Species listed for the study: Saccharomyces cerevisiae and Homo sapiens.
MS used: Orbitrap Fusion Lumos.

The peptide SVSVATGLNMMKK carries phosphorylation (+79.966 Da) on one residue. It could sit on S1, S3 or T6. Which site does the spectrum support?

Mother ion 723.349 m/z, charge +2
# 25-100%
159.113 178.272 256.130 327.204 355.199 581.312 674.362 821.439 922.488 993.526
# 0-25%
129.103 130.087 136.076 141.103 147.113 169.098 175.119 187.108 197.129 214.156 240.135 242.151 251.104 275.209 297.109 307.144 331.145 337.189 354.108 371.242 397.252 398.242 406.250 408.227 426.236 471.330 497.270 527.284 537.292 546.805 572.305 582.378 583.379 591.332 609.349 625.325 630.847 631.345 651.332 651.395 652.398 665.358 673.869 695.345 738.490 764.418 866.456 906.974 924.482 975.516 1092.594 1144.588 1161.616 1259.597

The fragment evidence, b2 at 187.108 and y11 at 1259.597, agrees with S3 but not with S1. Take y8 at 922.488, y9 at 993.526 and y10 at 1092.594: this evidence fits S3 and not T6. Localized to S3: SVS[+79.9663]VATGLNMMKK.

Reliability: confident, 99%
Peak assignments: 147.11 -> y1, 275.21 -> y2, 406.25 -> y3, 537.29 -> y4, 651.33 -> y5, 764.42 -> y6, 821.44 -> y7, 922.49 -> y8, 993.53 -> y9, 497.27 -> y9^2, 1092.59 -> y10, 546.81 -> y10^2, 1259.60 -> y11, 187.11 -> b2, 354.11 -> b3, 129.10 -> y1-H2O, 130.09 -> y1-NH3, 975.52 -> y9-H2O, 1161.62 -> y11-H3PO4, 581.31 -> y11-H3PO4^2, 630.85 -> y12-H3PO4^2, 169.10 -> b2-H2O, 256.13 -> b3-H3PO4, 355.20 -> b4-H3PO4, 426.24 -> b5-H3PO4, 527.28 -> b6-H3PO4, 159.11 -> a2, 674.36 -> prec-H3PO4^2, 631.35 -> y12-H3PO4^2 13C